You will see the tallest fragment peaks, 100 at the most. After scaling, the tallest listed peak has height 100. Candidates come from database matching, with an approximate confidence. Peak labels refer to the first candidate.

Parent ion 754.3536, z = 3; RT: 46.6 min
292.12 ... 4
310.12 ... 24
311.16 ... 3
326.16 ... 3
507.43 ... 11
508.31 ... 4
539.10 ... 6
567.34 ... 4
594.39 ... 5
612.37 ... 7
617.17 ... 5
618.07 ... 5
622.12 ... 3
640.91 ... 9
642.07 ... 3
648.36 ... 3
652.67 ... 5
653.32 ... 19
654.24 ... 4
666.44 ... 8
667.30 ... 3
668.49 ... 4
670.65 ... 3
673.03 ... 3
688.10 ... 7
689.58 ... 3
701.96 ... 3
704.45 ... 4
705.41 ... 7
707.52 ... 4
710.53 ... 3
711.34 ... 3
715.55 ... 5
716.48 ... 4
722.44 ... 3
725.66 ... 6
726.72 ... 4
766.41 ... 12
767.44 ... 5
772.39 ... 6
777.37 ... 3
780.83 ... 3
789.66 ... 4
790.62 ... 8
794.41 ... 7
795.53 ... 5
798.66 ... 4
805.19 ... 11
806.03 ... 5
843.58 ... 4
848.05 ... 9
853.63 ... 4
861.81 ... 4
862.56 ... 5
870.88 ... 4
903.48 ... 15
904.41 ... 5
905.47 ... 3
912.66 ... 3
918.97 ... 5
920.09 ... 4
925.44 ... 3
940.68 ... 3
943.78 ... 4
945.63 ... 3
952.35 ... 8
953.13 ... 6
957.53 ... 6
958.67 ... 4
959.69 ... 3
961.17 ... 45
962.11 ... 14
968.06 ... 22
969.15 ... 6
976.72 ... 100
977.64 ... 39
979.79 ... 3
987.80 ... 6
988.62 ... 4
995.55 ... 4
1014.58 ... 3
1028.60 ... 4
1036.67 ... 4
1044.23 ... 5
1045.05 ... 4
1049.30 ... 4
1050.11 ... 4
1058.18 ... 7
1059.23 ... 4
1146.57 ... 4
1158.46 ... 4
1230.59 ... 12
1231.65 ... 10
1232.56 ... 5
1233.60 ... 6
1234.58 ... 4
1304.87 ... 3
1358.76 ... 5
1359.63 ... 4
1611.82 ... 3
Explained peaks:
310.12: y2
507.43: y8-H2O 2+
567.34: b5
640.91: y16 3+
648.36: b6-H2O
653.32: y5
654.24: y5 isotope
666.44: b6
667.30: b6 isotope
766.41: y6
767.44: y6 isotope
777.37: b7-NH3
794.41: b7
805.19: b14 2+
848.05: y14 2+
903.48: y7
904.41: y7 isotope
918.97: b16 2+
952.35: y16-H2O 2+ or y16-NH3 2+
957.53: b8
958.67: b8 isotope
961.17: y16 2+
976.72: b17 2+
1028.60: b9
1146.57: y9
1230.59: b11
1231.65: b11 isotope
1233.60: y10
1234.58: y10 isotope
1358.76: b12
1359.63: b12 isotope
Candidates:
#1 [Gln->pyro-Glu]-QTKPEVQYASDQHINNDYK (confidence 0.99)
Mods: cyclisation to pyroglutamate on the N-terminus; Elemental formula: C98H145N27O35; Explained intensity: 51%; Backbone bonds with an ion: 13 of 18; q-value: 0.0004; Species: Mesomycoplasma hyopneumoniae; Observed mass: 2260.039 Da

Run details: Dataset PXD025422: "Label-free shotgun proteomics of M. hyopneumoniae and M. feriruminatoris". The study covers Mesomycoplasma hyopneumoniae 232 and Mycoplasma feriruminatoris. The sample: strain: 232; material: cells; medium: Hayflick medium without glucose with 0.5% sodium pyruvate; time: 48 h growth. The proteins underwent trypsin digestion. Instrument = LTQ Orbitrap Velos; fragmentation = CID. Fragment masses are of low resolution, good to about 0.5 m/z.